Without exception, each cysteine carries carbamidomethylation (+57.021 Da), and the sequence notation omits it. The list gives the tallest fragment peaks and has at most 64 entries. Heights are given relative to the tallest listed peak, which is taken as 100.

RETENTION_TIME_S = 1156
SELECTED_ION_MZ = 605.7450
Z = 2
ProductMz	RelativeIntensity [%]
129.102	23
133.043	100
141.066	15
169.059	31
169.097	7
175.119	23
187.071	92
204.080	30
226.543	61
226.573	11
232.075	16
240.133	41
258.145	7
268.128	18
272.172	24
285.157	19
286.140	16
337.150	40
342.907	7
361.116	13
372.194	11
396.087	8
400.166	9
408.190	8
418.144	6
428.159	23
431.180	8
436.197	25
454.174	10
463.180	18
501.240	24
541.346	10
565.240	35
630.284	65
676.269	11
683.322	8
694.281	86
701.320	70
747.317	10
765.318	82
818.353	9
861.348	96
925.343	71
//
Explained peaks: 175.119 = y1; 436.197 = y3; 565.240 = y4; 694.281 = y5; 765.318 = y6; 925.343 = y7; 463.180 = y7++; 187.071 = b2; 286.140 = b3; 501.240 = y4-CH4SO; 630.284 = y5-CH4SO; 676.269 = y5-H2O; 701.320 = y6-CH4SO; 747.317 = y6-H2O; 861.348 = y7-CH4SO; 431.180 = y7-CH4SO++; 454.174 = y7-H2O++; 169.059 = b2-H2O; 268.128 = b3-H2O; 428.159 = b4-H2O; 258.145 = a3; 204.080 = CA-CO internal; 232.075 = CA internal; 361.116 = CAE internal; 133.043 = imm C(cam)
Hits:
- EGVCAEENM[Oxidation]R | very high
Modifications: oxidation on M9; Chemical formula: C45H75N15O20S2; Monoisotopic mass: 1209.4754 Da; Precursor mass error: +0.0 ppm; Backbone bonds with an ion: 7 of 9

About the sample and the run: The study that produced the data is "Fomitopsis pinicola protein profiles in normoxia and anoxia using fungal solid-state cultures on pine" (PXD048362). The specimen is from Fomitopsis pinicola. Cleavage enzyme: trypsin. MS/MS acquired on Orbitrap Exploris 480.